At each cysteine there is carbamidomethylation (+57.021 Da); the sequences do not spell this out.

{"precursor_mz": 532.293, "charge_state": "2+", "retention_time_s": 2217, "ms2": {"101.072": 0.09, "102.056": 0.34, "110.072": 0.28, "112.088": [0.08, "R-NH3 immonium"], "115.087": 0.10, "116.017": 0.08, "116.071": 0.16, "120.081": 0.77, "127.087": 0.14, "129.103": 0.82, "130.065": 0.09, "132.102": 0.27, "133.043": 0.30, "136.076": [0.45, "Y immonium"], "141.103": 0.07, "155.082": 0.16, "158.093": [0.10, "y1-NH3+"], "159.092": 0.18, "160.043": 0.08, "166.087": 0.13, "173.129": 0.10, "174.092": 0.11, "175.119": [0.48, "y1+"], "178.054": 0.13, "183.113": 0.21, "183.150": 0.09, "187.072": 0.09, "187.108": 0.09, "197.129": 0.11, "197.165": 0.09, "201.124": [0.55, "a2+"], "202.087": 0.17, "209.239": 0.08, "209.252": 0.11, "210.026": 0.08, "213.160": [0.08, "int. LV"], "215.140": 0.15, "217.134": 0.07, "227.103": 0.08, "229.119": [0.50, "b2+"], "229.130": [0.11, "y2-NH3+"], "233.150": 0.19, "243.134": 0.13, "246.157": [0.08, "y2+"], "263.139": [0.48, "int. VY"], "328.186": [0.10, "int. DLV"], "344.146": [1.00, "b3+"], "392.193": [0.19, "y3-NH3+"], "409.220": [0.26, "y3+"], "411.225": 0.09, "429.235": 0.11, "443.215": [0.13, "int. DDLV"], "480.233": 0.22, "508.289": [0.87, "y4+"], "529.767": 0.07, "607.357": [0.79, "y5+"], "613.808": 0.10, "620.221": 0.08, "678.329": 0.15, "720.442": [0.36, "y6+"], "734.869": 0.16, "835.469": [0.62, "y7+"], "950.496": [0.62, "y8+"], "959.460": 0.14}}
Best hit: IDDLVVYAR (confidence 99%)
Intensity explained: 52% | Bonds covered: 8 of 8 | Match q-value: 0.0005 | Organism: Macrostomum lignano | Observed mass: 1062.571 Da | Peptide ends: one end was not made by the enzyme | Order taken from the database: none

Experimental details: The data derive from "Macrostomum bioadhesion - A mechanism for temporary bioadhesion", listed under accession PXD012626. Organism(s): Macrostomum lignano. Experimental condition: strain: DV1; material: tail tissue; extract: deglycosylated. Protease for the digest: Lys-N. Instrument = Q Exactive; fragmentation = HCD.